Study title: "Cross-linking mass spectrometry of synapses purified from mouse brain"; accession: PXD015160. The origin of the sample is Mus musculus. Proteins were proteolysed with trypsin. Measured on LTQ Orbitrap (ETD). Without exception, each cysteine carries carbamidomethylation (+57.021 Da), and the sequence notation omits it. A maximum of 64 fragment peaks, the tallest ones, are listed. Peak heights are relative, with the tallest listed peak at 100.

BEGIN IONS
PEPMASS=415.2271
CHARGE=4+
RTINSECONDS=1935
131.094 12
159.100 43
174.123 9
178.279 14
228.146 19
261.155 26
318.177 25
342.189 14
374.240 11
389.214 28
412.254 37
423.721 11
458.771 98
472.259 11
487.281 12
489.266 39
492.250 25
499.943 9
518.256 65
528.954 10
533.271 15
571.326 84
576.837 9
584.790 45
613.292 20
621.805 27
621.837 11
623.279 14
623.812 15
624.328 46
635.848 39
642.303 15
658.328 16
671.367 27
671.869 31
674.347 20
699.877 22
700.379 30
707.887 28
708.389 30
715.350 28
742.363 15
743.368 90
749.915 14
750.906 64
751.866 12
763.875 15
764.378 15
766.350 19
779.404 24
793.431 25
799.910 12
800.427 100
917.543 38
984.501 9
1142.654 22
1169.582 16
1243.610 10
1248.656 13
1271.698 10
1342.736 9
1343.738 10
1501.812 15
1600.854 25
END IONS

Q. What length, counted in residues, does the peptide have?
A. Residues: 17.

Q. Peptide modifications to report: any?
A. No, none to report.

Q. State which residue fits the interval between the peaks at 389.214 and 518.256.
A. It works out to 129.042, which fits glutamate (E) (residue mass 129.043).

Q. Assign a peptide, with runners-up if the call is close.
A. GSVGAEAPGRPPGPRPR
How sure: very strong, 99%

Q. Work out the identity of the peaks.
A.
159.100	z1+
261.155	c3+
318.177	c4+
389.214	c5+
412.254	z3+
458.771	z8++
487.281	z9++
499.943	z15+++
518.256	c6+
528.954	z16+++
571.326	z11++
624.328	c14++
635.848	z12++
671.367	z13++
671.869	z13++ M+1
699.877	z14++
700.379	z14++ M+1
742.363	c9-H+
743.368	c9+
750.906	c16++
917.543	z8+H+
1142.654	z11+H+
1271.698	z12+H+
1342.736	z13+H+
1343.738	z13+H+ M+1

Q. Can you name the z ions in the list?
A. z1, z3, z8, z9, z11, z12, z13, z14, z15 and z16.

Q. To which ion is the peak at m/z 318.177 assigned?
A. At m/z 318.177: c4+, corresponding to the first 4 residues (GSVG), charge 1+.

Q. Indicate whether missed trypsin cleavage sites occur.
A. Zero missed sites.

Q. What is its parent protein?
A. MKIAA1232 protein (Dlg3, Q80TH1), residues 54 to 70.